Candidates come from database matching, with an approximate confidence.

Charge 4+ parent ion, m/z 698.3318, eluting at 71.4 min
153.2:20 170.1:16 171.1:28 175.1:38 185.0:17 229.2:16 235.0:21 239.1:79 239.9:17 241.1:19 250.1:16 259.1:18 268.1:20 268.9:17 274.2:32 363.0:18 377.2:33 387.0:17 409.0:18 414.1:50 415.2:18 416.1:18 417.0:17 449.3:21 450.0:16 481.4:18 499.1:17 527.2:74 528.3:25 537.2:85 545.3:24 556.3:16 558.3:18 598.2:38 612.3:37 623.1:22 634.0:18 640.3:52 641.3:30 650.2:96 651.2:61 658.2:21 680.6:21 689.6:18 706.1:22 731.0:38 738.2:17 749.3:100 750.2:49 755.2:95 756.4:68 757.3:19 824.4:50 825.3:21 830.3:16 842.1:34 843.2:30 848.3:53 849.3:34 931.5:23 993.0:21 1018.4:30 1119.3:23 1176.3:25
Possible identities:
1. RQEIIDSM(ox)GENNGFTSM(ox)VVLC(cam)TTR | firm, 99%
Mass error: +7.1 ppm
Intensity explained: 51%
Precursor neutral mass: 2789.298 Da
What each peak is: y1 175.1 | y2-NH3 259.1 | b2-NH3 268.1 | y3 377.2 | b3 414.1 | b3 M+1 415.2 | b4 527.2 | b4 M+1 528.3 | y4 537.2 | b5 640.3 | y5 650.2 | b13(2+) 731.0 | b6-NH3 738.2 | y6 749.3 | y6 M+1 750.2 | b6 755.2 | b7-H2O 824.4 | b7-H2O M+1 825.3 | y7-H2O 830.3 | b7 842.1 | y7 848.3 | y7 M+1 849.3 | y18(2+) or a9 1018.4

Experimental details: The study covers Vibrio cholerae O1 biovar El Tor str. N16961 and Vibrio phage ICP1_2006_E. Sample conditions: strain: ICP1_2006_Dha_E deltaCRISPR deltacas2-3; material: purified ICP1 virions; genotype: PLE-negative host; treatment: infection with ICP1_2006_Dha_E deltaCRISPR deltacas2-3 at MOI 2.5. For digestion, trypsin was used. The peptide ions were fragmented by HCD; the mass spectrometer was Orbitrap Fusion Lumos. Fragment masses are of low resolution, good to about 0.5 m/z.